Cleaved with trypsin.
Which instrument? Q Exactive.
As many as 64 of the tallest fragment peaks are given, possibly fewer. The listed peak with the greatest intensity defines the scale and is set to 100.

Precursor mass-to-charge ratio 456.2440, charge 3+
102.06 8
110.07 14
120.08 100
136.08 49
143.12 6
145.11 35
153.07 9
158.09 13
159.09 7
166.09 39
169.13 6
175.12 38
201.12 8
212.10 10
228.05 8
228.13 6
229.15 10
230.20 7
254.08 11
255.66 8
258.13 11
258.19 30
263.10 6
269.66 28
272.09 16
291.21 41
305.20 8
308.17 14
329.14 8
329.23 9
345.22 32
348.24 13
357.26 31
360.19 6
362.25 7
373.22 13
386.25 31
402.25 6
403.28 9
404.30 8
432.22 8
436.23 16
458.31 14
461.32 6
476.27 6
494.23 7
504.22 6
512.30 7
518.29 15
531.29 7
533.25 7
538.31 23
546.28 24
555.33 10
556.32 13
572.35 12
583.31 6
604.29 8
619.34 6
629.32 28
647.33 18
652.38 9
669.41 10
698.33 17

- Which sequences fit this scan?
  {"[iTRAQ4plex]-YQFDPNLGIR": 0.99}

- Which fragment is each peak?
  120.08 = Imm-F, 136.08 = Imm-Y, 145.11 = cleaved tag, 158.09 = y1-NH3, 175.12 = y1, 308.17 = b1, 345.22 = y3, 436.23 = b2, 458.31 = y4, 555.33 = y5-NH3, 572.35 = y5, 652.38 = y6-NH3, 669.41 = y6, 698.33 = b4

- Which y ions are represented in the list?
  y1, y3, y4, y5 and y6.

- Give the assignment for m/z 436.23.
  Assignment for m/z 436.23: b2, i.e. the first 2 residues (YQ), charge 1+.